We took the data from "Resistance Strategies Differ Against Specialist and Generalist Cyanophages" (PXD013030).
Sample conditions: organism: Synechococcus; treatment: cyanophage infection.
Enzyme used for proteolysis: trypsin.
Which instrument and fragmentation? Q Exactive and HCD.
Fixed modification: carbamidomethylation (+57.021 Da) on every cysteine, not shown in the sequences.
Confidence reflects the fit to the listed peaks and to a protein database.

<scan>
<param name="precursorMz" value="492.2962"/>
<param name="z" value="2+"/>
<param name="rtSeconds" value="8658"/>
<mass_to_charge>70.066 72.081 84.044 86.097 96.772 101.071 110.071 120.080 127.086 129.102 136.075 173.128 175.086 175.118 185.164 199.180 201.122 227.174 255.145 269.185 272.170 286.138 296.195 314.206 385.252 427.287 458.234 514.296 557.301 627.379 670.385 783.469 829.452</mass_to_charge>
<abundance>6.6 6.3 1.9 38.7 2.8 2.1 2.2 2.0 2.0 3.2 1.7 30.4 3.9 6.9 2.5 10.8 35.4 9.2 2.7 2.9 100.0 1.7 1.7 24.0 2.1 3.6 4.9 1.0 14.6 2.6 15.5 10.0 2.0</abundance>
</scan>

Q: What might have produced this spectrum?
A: SLLLVADPR (99%)

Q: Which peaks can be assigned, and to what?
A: 70.066 -> imm(P), 72.081 -> imm(V), 86.097 -> imm(L/I), 173.128 -> a2, 175.118 -> y1, 199.180 -> internal LL-CO, 201.122 -> b2, 227.174 -> internal LL, 255.145 -> y2-NH3, 272.170 -> y2, 286.138 -> internal VAD, 296.195 -> b3-H2O, 314.206 -> b3, 427.287 -> b4, 458.234 -> y4, 557.301 -> y5, 670.385 -> y6, 783.469 -> y7